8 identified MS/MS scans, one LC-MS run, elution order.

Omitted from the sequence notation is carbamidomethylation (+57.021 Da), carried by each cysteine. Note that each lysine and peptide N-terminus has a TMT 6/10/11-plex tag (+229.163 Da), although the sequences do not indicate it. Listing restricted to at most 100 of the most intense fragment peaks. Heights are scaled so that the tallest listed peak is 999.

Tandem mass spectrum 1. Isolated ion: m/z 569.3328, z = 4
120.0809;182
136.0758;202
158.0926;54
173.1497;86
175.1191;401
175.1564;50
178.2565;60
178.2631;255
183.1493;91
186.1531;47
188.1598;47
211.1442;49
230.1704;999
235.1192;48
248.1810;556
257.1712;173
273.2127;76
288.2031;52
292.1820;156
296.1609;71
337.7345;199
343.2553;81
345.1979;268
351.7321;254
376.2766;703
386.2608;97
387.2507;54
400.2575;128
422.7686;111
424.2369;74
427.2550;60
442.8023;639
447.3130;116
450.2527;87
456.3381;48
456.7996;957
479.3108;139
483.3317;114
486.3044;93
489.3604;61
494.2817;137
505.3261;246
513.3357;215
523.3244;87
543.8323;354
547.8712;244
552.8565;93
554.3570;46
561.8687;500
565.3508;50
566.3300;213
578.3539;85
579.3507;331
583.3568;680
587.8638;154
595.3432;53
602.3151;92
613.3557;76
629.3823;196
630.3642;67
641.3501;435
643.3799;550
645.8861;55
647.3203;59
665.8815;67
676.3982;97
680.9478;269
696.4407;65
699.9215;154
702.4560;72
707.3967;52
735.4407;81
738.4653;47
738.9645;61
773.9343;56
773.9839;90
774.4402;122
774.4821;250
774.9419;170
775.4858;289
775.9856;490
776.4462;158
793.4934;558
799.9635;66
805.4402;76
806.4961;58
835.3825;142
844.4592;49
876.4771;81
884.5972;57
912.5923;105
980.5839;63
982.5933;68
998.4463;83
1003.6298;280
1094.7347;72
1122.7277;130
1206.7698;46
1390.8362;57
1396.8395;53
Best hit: GKEAIEAQLAEYHK
Probability correct: 99%
Mass error: +1.4 ppm; Species: Cricetulus griseus; Measured neutral mass: 2273.302 Da; Order not shown by the fragments: G1-E3
What each peak is: 376.2766 y1, 513.3357 y2, 257.1712 y2++, 676.3982 y3, 805.4402 y4, 876.4771 y5, 387.2507 b3++, 422.7686 b4++, 479.3108 b5++, 543.8323 b6++, 579.3507 b7++, 643.3799 b8++, 699.9215 b9++, 735.4407 b10++, 799.9635 b11++, 136.0758 immonium Y, 230.1704 tag ion

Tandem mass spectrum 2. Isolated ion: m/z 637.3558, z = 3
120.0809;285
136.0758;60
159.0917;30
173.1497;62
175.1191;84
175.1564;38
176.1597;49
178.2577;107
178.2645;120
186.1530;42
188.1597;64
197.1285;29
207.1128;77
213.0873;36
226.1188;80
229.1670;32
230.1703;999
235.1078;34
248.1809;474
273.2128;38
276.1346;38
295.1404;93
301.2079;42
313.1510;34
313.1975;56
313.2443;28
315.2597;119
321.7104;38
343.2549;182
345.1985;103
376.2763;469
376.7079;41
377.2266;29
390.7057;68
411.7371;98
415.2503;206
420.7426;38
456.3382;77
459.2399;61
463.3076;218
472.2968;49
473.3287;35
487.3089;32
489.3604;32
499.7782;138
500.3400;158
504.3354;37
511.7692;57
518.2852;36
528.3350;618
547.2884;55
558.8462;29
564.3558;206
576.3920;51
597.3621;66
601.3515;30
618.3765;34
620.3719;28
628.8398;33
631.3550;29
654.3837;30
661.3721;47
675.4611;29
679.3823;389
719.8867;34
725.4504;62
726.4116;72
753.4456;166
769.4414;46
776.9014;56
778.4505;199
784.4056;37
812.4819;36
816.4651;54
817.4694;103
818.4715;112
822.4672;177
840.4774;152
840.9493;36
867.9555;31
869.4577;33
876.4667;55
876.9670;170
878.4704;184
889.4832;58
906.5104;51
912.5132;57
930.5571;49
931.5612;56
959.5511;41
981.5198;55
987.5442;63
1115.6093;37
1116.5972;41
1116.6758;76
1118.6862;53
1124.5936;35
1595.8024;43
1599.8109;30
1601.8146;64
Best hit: LEASRPDFFNQK
Probability correct: 99%
Mass error: -0.4 ppm; Species: Cricetulus griseus; Measured neutral mass: 1909.046 Da; Order not shown by the fragments: A3-R5, P6-D7
What each peak is: 376.2763 y1, 504.3354 y2, 618.3765 y3, 912.5132 y5, 1124.5936 y7, 719.8867 y10++, 784.4056 y11++, 343.2549 b1, 472.2968 b2, 499.7782 b7++, 487.3089 y2-NH3, 601.3515 y3-NH3, 769.4414 b5-NH3, 981.5198 b7-NH3, 315.2597 a1, 631.3550 precursor-H2O+++, 120.0809 immonium F, 230.1703 tag ion

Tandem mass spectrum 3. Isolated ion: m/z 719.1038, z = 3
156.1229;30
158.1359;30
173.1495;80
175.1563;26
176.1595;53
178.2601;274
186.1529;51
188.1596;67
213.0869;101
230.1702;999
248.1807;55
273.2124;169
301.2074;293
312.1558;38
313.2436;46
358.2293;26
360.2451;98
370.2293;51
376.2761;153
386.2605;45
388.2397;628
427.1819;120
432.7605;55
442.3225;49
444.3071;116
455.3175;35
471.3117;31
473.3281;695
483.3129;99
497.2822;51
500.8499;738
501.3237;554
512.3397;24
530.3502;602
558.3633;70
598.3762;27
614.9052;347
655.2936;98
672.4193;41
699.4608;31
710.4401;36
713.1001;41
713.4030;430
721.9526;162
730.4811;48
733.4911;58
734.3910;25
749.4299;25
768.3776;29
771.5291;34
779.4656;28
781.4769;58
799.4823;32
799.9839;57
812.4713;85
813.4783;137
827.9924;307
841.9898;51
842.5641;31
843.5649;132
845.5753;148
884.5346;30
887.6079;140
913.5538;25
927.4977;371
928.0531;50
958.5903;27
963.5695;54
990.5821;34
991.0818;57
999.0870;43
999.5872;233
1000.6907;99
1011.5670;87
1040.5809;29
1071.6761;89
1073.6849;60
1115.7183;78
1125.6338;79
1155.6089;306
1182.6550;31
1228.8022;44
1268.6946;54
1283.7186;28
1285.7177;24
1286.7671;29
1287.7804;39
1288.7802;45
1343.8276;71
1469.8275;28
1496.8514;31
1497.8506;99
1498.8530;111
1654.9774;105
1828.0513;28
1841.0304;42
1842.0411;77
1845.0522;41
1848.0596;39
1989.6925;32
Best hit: ASLPDVDLDLKGPK
Probability correct: 99%
Mass error: +1.3 ppm; Measured neutral mass: 2154.290 Da; Order not shown by the fragments: none
What each peak is: 376.2761 y1, 473.3281 y2, 530.3502 y3, 887.6079 y4, 444.3071 y4++, 1000.6907 y5, 500.8499 y5++, 1115.7183 y6, 558.3633 y6++, 1228.8022 y7, 614.9052 y7++, 1343.8276 y8, 672.4193 y8++, 721.9526 y9++, 779.4656 y10++, 1654.9774 y11, 827.9924 y11++, 884.5346 y12++, 928.0531 y13++, 301.2074 b1, 388.2397 b2, 501.3237 b3, 598.3762 b4, 713.4030 b5, 812.4713 b6, 927.4977 b7, 1040.5809 b8, 1155.6089 b9, 1268.6946 b10, 813.4783 b11++, 841.9898 b12++, 455.3175 y2-H2O, 512.3397 y3-H2O, 370.2293 b2-H2O, 483.3129 b3-H2O, 273.2124 a1, 360.2451 a2, 713.1001 precursor-H2O+++, 213.0869 internal PD, 312.1558 internal PDV, 427.1819 internal PDVD, 655.2936 internal PDVDLD, 699.4608 internal LDLK, 230.1702 tag ion

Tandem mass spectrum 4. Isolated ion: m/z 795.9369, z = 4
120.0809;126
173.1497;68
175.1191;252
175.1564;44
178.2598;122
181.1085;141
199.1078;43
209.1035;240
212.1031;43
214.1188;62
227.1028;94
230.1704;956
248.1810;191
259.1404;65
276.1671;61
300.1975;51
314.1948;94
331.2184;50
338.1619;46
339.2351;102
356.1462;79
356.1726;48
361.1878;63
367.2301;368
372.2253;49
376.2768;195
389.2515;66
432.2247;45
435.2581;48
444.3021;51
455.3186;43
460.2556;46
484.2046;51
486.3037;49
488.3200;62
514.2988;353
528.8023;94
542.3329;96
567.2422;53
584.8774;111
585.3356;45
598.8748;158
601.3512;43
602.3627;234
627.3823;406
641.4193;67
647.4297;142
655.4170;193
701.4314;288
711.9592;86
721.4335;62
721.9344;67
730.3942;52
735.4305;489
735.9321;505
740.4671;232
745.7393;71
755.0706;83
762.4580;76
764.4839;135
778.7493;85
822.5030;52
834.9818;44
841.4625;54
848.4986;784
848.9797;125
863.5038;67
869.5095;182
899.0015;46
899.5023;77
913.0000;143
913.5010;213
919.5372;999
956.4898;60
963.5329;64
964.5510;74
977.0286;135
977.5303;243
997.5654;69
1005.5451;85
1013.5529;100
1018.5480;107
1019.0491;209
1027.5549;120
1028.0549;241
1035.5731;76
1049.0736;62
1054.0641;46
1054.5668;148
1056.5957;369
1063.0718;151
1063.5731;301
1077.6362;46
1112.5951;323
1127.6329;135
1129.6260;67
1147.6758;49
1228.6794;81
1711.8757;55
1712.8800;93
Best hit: HFLLEQDKPEEQTAHAFVNVLTR
Probability correct: 99%
Mass error: +1.6 ppm; Measured neutral mass: 3179.718 Da; Order not shown by the fragments: P9-E11
What each peak is: 175.1191 y1, 276.1671 y2, 389.2515 y3, 488.3200 y4, 602.3627 y5, 701.4314 y6, 848.4986 y7, 919.5372 y8, 1056.5957 y9, 528.8023 y9++, 1127.6329 y10, 1228.6794 y11, 1711.8757 y15, 367.2301 b1, 514.2988 b2, 627.3823 b3, 314.1948 b3++, 740.4671 b4, 869.5095 b5, 435.2581 b5++, 997.5654 b6, 1112.5951 b7, 735.4305 b8++, 913.0000 b11++, 977.0286 b12++, 1027.5549 b13++, 1063.0718 b14++, 259.1404 y2-NH3, 372.2253 y3-NH3, 585.3356 y5-NH3, 1018.5480 b13-H2O++, 1019.0491 b13-NH3++, 1054.0641 b14-H2O++, 1054.5668 b14-NH3++, 339.2351 a1, 486.3037 a2, 181.1085 internal AH-CO, 199.1078 internal PE-CO, 209.1035 internal AH, 214.1188 internal VN, 227.1028 internal PE, 356.1462 internal PEE, 356.1726 internal HAF, 361.1878 internal FVN, 432.2247 internal AFVN, 455.3186 internal KP, 460.2556 internal FVNV, 484.2046 internal PEEQ, 601.3512 internal QDK, 730.3942 internal EQDK, 120.0809 immonium F, 230.1704 tag ion, 735.9321 b8++ M+1, 913.5010 b11++ M+1, 977.5303 b12++ M+1, 1028.0549 b13++ M+1, 1063.5731 b14++ M+1, 1712.8800 y15 M+1

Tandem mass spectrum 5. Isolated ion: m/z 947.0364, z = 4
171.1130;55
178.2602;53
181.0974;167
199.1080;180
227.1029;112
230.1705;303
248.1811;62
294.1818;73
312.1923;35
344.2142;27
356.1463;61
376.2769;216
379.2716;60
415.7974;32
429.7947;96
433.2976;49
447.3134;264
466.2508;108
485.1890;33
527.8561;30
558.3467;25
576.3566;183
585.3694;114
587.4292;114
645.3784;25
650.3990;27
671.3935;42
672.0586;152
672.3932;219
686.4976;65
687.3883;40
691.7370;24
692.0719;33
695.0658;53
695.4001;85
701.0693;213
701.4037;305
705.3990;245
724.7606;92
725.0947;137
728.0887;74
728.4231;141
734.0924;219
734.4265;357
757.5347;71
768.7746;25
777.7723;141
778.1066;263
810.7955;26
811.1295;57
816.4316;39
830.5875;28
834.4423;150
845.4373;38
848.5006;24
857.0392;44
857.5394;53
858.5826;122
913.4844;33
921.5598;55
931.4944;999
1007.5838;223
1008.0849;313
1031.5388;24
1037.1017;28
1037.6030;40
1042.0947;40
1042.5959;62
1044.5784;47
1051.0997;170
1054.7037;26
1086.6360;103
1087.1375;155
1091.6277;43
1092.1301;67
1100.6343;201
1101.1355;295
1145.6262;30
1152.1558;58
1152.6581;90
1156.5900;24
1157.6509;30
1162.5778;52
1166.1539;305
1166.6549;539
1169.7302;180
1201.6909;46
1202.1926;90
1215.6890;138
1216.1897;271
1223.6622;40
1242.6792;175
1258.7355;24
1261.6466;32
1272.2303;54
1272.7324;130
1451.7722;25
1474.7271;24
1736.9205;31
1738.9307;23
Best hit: KVATPVDWKEGDSVMVLPTIPEEEAK
Probability correct: 99%
Mass error: +0.6 ppm; Measured neutral mass: 3784.116 Da; Order not shown by the fragments: P5-V6, W8-K9, G11-D12
What each peak is: 376.2769 y1, 447.3134 y2, 576.3566 y3, 705.3990 y4, 834.4423 y5, 931.4944 y6, 466.2508 y6++, 1044.5784 y7, 1145.6262 y8, 1242.6792 y9, 587.4292 b1, 686.4976 b2, 757.5347 b3, 379.2716 b3++, 858.5826 b4, 429.7947 b4++, 1054.7037 b6, 527.8561 b6++, 1169.7302 b7, 585.3694 b7++, 857.0392 b9++, 921.5598 b10++, 1007.5838 b12++, 672.0586 b12+++, 1051.0997 b13++, 701.0693 b13+++, 1100.6343 b14++, 734.0924 b14+++, 1166.1539 b15++, 777.7723 b15+++, 1215.6890 b16++, 810.7955 b16+++, 1272.2303 b17++, 558.3467 y3-H2O, 687.3883 y4-H2O, 816.4316 y5-H2O, 913.4844 y6-H2O, 1042.0947 b13-H2O++, 1042.5959 b13-NH3++, 1091.6277 b14-H2O++, 1092.1301 b14-NH3++, 1157.6509 b15-NH3++, 830.5875 a4, 171.1130 internal VA, 181.0974 internal TP-H2O, 199.1080 internal TP, 227.1029 internal PE, 294.1818 internal LPT-H2O, 312.1923 internal LPT, 356.1463 internal PEE, 485.1890 internal PEEE, 230.1705 tag ion, 672.3932 b12+++ M+1, 701.4037 b13+++ M+1, 734.4265 b14+++ M+1, 778.1066 b15+++ M+1, 811.1295 b16+++ M+1, 857.5394 b9++ M+1, 1008.0849 b12++ M+1, 1101.1355 b14++ M+1, 1166.6549 b15++ M+1, 1216.1897 b16++ M+1, 1272.7324 b17++ M+1

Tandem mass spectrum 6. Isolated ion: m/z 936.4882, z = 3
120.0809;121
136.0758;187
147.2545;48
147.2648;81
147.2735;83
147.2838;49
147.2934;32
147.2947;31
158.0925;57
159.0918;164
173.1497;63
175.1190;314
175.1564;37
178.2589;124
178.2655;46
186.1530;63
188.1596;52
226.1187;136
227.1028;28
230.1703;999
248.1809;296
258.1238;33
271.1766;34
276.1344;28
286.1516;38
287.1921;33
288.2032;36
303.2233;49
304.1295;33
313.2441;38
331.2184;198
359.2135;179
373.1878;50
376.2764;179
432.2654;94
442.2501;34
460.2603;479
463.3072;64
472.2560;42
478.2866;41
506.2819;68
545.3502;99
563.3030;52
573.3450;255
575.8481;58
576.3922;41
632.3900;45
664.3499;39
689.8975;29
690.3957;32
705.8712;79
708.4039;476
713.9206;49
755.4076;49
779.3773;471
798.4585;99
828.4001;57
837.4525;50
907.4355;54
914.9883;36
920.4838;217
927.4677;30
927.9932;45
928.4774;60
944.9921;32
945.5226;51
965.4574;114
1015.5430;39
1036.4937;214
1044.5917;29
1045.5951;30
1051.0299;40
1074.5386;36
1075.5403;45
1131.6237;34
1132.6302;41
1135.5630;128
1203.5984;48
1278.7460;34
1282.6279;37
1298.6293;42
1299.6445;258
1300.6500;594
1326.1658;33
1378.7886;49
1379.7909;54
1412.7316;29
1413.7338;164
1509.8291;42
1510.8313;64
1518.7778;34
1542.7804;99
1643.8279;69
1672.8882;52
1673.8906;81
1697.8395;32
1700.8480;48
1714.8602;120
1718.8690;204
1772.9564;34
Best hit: EFGTDWAVYMTKPDGTYVIR
Probability correct: 99%
Mass error: +0.8 ppm; Measured neutral mass: 2806.443 Da; Order not shown by the fragments: T11-K12, P13-D14, G15-V18
What each peak is: 175.1190 y1, 288.2032 y2, 708.4039 y6, 920.4838 y8, 1378.7886 y10, 689.8975 y10++, 1509.8291 y11, 1672.8882 y12, 359.2135 b1, 506.2819 b2, 563.3030 b3, 664.3499 b4, 779.3773 b5, 965.4574 b6, 1036.4937 b7, 1135.5630 b8, 1298.6293 b9, 158.0925 y1-NH3, 271.1766 y2-NH3, 690.3957 y6-H2O, 331.2184 a1, 478.2866 a2, 120.0809 immonium F, 136.0758 immonium Y, 159.0918 immonium W, 230.1703 tag ion, 1379.7909 y10 M+1, 1510.8313 y11 M+1, 1673.8906 y12 M+1
Apparently also in the isolation window: TELPQFVSYFQQR, 2+, precursor 936.50. Ions: 460.2603 b2, 573.3450 b3, 798.4585 b5, 828.4001 y6, 927.4677 y7, 945.5226 b6, 1044.5917 b7, 1074.5386 y8, 1131.6237 b8, 1299.6445 y10, 1412.7316 y11

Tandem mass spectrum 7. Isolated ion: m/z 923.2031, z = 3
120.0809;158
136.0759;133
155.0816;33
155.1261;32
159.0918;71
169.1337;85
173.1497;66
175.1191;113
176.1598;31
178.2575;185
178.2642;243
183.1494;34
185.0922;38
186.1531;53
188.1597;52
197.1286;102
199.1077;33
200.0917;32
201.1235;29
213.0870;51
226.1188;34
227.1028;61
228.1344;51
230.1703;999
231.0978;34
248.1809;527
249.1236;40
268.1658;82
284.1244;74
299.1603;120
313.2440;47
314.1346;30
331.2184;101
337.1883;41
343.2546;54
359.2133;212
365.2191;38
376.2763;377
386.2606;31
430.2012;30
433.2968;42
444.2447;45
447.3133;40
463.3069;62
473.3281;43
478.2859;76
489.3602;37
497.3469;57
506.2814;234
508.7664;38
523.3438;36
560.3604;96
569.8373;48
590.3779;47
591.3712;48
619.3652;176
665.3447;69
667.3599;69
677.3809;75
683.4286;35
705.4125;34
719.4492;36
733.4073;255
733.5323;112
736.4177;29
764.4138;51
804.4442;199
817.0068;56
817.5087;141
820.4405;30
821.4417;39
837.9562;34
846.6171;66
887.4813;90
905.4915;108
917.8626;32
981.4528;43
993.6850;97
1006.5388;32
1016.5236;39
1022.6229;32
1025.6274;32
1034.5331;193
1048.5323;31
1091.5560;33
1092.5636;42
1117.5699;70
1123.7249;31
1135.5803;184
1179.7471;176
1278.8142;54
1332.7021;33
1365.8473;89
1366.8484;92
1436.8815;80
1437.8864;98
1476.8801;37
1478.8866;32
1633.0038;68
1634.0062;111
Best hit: EFLNATETPVASVGEFLKK
Probability correct: 99%
Mass error: +3.6 ppm; Measured neutral mass: 2766.587 Da; Order not shown by the fragments: P9-V10, G14-E15
What each peak is: 376.2763 y1, 733.5323 y2, 846.6171 y3, 993.6850 y4, 497.3469 y4++, 1179.7471 y6, 590.3779 y6++, 1278.8142 y7, 1365.8473 y8, 683.4286 y8++, 1436.8815 y9, 1633.0038 y11, 817.0068 y11++, 359.2133 b1, 506.2814 b2, 619.3652 b3, 733.4073 b4, 804.4442 b5, 905.4915 b6, 1034.5331 b7, 1135.5803 b8, 887.4813 b6-H2O, 1016.5236 b7-H2O, 1117.5699 b8-H2O, 331.2184 a1, 478.2859 a2, 591.3712 a3, 705.4125 a4, 1006.5388 a7, 268.1658 internal PVA, 120.0809 immonium F, 230.1703 tag ion, 1366.8484 y8 M+1, 1437.8864 y9 M+1, 1634.0062 y11 M+1

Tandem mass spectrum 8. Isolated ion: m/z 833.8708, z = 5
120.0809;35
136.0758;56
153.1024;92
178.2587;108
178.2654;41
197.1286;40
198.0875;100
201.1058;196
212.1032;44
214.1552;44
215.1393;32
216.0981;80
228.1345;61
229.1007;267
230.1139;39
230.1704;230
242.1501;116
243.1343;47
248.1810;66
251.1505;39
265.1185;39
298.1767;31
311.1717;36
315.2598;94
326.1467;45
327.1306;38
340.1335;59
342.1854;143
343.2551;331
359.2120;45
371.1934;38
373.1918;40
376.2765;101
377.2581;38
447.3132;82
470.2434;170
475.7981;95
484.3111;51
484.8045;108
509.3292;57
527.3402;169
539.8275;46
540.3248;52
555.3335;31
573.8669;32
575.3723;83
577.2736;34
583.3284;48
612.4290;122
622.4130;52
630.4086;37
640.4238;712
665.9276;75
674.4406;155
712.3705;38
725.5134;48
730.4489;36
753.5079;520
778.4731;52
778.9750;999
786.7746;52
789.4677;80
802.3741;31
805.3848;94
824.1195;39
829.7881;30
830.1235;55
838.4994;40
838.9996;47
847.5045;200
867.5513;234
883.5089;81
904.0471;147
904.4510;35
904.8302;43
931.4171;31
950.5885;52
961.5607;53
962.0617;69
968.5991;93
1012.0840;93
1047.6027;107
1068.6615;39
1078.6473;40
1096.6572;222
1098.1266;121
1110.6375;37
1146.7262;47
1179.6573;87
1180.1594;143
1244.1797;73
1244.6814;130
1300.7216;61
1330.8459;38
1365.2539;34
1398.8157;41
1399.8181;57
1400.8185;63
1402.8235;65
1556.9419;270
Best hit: IPSLLNTQPMLQLEYTATDLHPEALKDVQAK
Probability correct: 99%
Mass error: +1.5 ppm; Measured neutral mass: 4164.318 Da; Order not shown by the fragments: P2-S3, P9-Q12
What each peak is: 376.2765 y1, 447.3132 y2, 575.3723 y3, 674.4406 y4, 789.4677 y5, 1146.7262 y6, 573.8669 y6++, 630.4086 y7++, 1330.8459 y8, 665.9276 y8++, 730.4489 y9++, 1556.9419 y10, 778.9750 y10++, 847.5045 y11++, 904.0471 y12++, 961.5607 y13++, 1012.0840 y14++, 1047.6027 y15++, 1098.1266 y16++, 1179.6573 y17++, 786.7746 y17+++, 1244.1797 y18++, 829.7881 y18+++, 1300.7216 y19++, 343.2551 b1, 527.3402 b3, 640.4238 b4, 753.5079 b5, 867.5513 b6, 968.5991 b7, 1096.6572 b8, 838.4994 y11-H2O++, 509.3292 b3-H2O, 622.4130 b4-H2O, 950.5885 b7-H2O, 1078.6473 b8-H2O, 315.2598 a1, 612.4290 a4, 725.5134 a5, 1068.6615 a8, 198.0875 internal NT-H2O, 201.1058 internal PM-CO, 212.1032 internal TQ-H2O, 214.1552 internal LQ-CO, 215.1393 internal LE-CO, 216.0981 internal NT, 228.1345 internal LN, 229.1007 internal PM, 230.1139 internal TQ, 242.1501 internal LQ, 243.1343 internal LE, 251.1505 internal LH, 265.1185 internal YT, 298.1767 internal PSL, 342.1854 internal PML, 371.1934 internal QLE, 373.1918 internal MLQ, 470.2434 internal QPML, 583.3284 internal PMLQL, 712.3705 internal PMLQLE, 883.5089 internal PEALKD, 136.0758 immonium Y, 230.1704 tag ion, 830.1235 y18+++ M+1, 838.9996 y11-H2O++ M+1, 962.0617 y13++ M+1, 1180.1594 y17++ M+1, 1244.6814 y18++ M+1

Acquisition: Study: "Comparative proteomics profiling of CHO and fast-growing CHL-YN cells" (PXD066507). Species sampled: Cricetulus griseus. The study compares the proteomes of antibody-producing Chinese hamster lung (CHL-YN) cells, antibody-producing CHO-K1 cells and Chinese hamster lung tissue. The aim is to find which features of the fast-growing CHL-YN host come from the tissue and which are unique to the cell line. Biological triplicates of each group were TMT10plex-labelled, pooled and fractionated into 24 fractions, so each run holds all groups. Sample details: tmt channels: CHO-K1-IgG cells, CHL-YN-IgG cells, lung tissue (triplicates); fraction: 12. The protein sample was treated with trypsin for digestion. Note that the data were acquired on Orbitrap Fusion Lumos with HCD fragmentation.